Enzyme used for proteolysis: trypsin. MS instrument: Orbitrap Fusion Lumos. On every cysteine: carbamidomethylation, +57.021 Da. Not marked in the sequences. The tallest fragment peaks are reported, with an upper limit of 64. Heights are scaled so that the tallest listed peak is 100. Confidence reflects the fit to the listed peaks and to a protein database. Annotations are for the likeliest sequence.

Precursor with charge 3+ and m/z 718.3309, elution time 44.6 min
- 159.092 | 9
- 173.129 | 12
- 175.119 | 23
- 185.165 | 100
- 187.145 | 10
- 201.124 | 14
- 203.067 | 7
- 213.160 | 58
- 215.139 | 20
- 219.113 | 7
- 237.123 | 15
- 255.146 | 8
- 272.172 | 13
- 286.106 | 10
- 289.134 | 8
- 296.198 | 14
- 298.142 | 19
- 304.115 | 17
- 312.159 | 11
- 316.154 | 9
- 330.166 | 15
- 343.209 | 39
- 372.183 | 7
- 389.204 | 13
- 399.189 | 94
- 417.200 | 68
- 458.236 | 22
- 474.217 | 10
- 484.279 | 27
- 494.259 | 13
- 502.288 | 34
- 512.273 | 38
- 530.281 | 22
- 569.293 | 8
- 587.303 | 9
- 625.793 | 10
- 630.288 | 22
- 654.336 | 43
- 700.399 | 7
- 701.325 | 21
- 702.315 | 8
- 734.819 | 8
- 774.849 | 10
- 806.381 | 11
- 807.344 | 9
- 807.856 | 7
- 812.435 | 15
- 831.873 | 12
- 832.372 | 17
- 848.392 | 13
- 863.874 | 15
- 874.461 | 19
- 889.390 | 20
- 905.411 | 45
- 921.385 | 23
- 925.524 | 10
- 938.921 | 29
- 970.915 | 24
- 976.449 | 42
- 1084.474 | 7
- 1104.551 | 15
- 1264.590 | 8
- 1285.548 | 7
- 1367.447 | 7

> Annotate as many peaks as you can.
y1 +R	175.119
y2 +P	272.172
y3 +A	343.209
y4 +D	458.236
y6 +GD	630.288
y7 +A	701.325
y8 +F	848.392
y9 +G	905.411
y10 +A	976.449
y11 +K	1104.551
y12 +C	1264.590
y14 2+ +GM(ox)	734.819
y17 2+ +NGS	863.874
y18 2+ +D	921.385
y19 2+ +V	970.915
b2 +LV	213.160
y2-NH3	255.146
y17-CH4SO 2+	831.873
y19-CH4SO 2+	938.921
a2	185.165
y17-CH4SO 2+ isotope	832.372

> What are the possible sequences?
LVVDNGSGM(ox)CKAGFAGDDAPR (0.99)

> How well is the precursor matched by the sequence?
The expected m/z is 718.3299, making the error +1.5 ppm.